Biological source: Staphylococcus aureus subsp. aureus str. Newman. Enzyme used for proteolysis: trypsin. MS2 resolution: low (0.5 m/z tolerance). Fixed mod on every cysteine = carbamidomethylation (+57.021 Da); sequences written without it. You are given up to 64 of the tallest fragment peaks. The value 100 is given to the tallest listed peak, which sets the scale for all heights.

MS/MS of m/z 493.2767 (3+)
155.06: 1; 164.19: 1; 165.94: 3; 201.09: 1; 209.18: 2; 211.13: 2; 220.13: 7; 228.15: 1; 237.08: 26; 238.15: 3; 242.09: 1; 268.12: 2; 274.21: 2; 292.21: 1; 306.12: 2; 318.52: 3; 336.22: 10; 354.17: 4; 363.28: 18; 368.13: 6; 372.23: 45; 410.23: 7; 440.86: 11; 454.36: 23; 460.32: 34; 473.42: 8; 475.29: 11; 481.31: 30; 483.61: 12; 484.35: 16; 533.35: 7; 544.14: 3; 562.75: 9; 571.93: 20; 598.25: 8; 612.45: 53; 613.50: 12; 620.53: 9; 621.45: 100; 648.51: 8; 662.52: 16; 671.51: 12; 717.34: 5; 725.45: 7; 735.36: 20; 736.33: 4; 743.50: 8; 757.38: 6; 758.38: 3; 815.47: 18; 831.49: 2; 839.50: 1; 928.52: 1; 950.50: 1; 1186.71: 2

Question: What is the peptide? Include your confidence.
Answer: VHVFDHPLIQHK[Label:13C(6)15N(2)] (prob. 99%)

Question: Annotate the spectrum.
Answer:
| m/z | ion |
|---|---|
| 220.13 | b2-17 |
| 237.08 | b2 |
| 292.21 | y2 |
| 336.22 | b3 |
| 368.13 | b6^2 |
| 372.23 | y6^2 |
| 440.86 | y7^2 |
| 460.32 | y11^3 |
| 473.42 | b8^2 |
| 533.35 | y4 |
| 562.75 | y9-18^2 |
| 571.93 | y9^2 |
| 598.25 | b5 |
| 612.45 | y10-18^2 |
| 621.45 | y10^2 |
| 662.52 | b11^2 |
| 717.34 | b6-18 |
| 735.36 | b6 |
| 736.33 | b6+i |
| 743.50 | y6 |
| 1186.71 | b10 |

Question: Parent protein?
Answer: Uracil phosphoribosyltransferase (upp, A6QIV6), residues 4 to 15.

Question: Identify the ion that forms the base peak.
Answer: Peak at m/z 621.45, assigned y10^2: the last 10 residues (VFDHPLIQHK), charge 2+.

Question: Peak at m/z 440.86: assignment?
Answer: m/z 440.86 = y7^2; the last 7 residues (HPLIQHK), charge 2+.

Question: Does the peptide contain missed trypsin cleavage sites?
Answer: Count: 0.